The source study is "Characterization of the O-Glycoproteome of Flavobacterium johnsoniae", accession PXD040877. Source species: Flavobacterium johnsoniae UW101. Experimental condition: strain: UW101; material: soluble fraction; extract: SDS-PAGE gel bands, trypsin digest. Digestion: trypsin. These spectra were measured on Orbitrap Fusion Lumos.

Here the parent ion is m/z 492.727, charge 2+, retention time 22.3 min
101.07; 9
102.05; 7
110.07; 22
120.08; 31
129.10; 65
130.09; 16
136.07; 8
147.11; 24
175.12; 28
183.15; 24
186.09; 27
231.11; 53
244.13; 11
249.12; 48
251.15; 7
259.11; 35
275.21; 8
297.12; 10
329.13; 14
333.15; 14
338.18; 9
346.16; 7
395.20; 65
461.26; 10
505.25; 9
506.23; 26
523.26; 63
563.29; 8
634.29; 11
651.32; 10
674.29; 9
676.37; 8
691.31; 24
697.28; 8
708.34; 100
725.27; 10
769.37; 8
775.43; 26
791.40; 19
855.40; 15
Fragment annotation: [(175.12, "y_1 +R"), (338.18, "y_2 +Y"), (395.20, "y_3 +G"), (523.26, "y_4 +Q"), (651.32, "y_5 +Q"), (708.34, "y_6 +G"), (855.40, "y_7 +F"), (505.25, "y_4-H2O"), (506.23, "y_4-NH3"), (634.29, "y_5-NH3"), (691.31, "y_6-NH3"), (346.16, "y_6-NH3^2+"), (259.11, "b_2-H2O"), (102.05, "a_1"), (249.12, "a_2"), (186.09, "internal-GQ"), (333.15, "internal-FGQ"), (101.07, "immonium Q"), (120.08, "immonium F"), (136.07, "immonium Y")]
Matches: {"EFGQQGYR": "near certain"}
Modified residues: none; Elemental formula: C43H61N13O14; Theoretical neutral mass: 983.4461 Da; Share of listed intensity explained: 61%; Source protein: ATPase, P-type (Transporting), HAD superfamily, subfamily IC (Fjoh_4474, A5FBE4); Taxon: Flavobacterium johnsoniae; Observed mass: 983.439 Da; Order not shown by the fragments: none